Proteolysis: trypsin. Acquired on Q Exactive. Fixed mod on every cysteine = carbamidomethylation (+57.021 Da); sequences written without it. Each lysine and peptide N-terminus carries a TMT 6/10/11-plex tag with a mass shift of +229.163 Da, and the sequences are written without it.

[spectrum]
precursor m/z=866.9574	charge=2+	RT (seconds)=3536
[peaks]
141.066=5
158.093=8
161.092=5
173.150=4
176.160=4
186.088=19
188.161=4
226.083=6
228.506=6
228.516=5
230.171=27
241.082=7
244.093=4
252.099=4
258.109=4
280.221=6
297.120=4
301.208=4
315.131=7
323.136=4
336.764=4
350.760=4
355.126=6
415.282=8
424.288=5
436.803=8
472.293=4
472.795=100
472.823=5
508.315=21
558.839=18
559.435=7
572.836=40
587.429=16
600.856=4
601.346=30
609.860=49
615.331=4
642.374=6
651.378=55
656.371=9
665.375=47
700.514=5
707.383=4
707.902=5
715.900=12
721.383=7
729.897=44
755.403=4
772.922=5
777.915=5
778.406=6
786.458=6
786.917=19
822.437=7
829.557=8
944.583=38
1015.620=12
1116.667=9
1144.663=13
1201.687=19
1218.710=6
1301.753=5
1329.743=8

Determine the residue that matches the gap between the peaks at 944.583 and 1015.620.
The spacing of 71.037 matches alanine (A), whose residue mass is 71.037.

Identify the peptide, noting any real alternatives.
KLEDAEGQENAA
Confidence: very high, 99%
Close rivals: n/a

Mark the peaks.
| m/z | ion |
|---|---|
| 158.093 | internal GQ-28 |
| 161.092 | y2 |
| 186.088 | internal GQ |
| 226.083 | internal EN-18 |
| 230.171 | cleaved tag |
| 244.093 | internal EN |
| 258.109 | y3-17 |
| 297.120 | internal EGQ-18 |
| 315.131 | internal EGQ |
| 559.435 | a1 |
| 572.836 | b6(2+) |
| 587.429 | b1 |
| 601.346 | b7(2+) |
| 656.371 | b8-18(2+) |
| 665.375 | b8(2+) |
| 700.514 | b2 |
| 721.383 | b9-17(2+) |
| 729.897 | b9(2+) |
| 777.915 | b10-18(2+) |
| 778.406 | b10-17(2+) |
| 786.917 | b10(2+) |
| 822.437 | b11(2+) |
| 829.557 | b3 |
| 944.583 | b4 |
| 1015.620 | b5 |
| 1116.667 | a6 |
| 1144.663 | b6 |
| 1201.687 | b7 |
| 1301.753 | a8 |
| 1329.743 | b8 |